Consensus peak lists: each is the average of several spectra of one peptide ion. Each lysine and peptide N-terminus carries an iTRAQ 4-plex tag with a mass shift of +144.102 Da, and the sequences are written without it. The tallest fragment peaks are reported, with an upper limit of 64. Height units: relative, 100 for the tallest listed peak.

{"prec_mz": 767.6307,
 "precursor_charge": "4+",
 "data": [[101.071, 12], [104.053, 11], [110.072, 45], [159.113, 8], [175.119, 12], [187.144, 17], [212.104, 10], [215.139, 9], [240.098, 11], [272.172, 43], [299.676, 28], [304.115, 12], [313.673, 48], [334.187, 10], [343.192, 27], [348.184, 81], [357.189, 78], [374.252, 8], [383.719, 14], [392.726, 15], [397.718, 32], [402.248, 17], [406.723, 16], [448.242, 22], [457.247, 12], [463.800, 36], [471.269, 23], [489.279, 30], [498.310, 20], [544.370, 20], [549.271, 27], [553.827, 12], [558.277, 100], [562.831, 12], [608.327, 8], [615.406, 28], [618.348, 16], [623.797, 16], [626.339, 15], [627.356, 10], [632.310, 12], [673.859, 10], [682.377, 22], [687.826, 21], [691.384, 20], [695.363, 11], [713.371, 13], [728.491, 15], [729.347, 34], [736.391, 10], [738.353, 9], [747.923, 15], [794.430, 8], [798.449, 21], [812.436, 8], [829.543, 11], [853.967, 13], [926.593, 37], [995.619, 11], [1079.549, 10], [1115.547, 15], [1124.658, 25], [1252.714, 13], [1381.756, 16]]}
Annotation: 175.119 -> y_1; 272.172 -> y_2; 544.370 -> y_3; 615.406 -> y_4; 728.491 -> y_5; 829.543 -> y_6; 926.593 -> y_7; 463.800 -> y_7++; 402.248 -> b_3; 489.279 -> b_4; 626.339 -> b_5; 313.673 -> b_5++; 713.371 -> b_6; 357.189 -> b_6++; 812.436 -> b_7; 406.723 -> b_7++; 457.247 -> b_8++; 1115.547 -> b_10; 558.277 -> b_10++; 623.797 -> b_11++; 687.826 -> b_12++; 738.353 -> b_13++; 995.619 -> y_8-H3PO4; 498.310 -> y_8-H3PO4++; 1124.658 -> y_9-H3PO4; 562.831 -> y_9-H3PO4++; 1252.714 -> y_10-H3PO4; 1381.756 -> y_11-H3PO4; 691.384 -> y_11-H3PO4++; 747.923 -> y_12-H3PO4++; 798.449 -> y_13-H3PO4++; 1079.549 -> y_18-H3PO4++; 471.269 -> b_4-H2O; 608.327 -> b_5-H2O; 695.363 -> b_6-H2O; 348.184 -> b_6-H2O++; 794.430 -> b_7-H2O; 397.718 -> b_7-H2O++; 448.242 -> b_8-H2O++; 549.271 -> b_10-H2O++; 729.347 -> b_13-H2O++; 374.252 -> a_3; 187.144 -> int. TI-CO; 215.139 -> int. TI; 304.115 -> int. TSD; 101.071 -> immonium Q; 104.053 -> immonium M; 110.072 -> immonium H
Possible sequences:
1) SGISHSVTSDMQTIEQES(ph)PTLAKPR (prob. 0.99)
Matched intensity: 83%
Bonds covered: 17 of 24
Protein: ADP-ribosylation factor GTPase-activating protein 3 (Arfgap3, Q9D8S3)
Residues: 314-338
Stretches of unproven order: S1-I3, S9-D10, I14-S18

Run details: Origin (species): Mus musculus. Acquired with HCD fragmentation.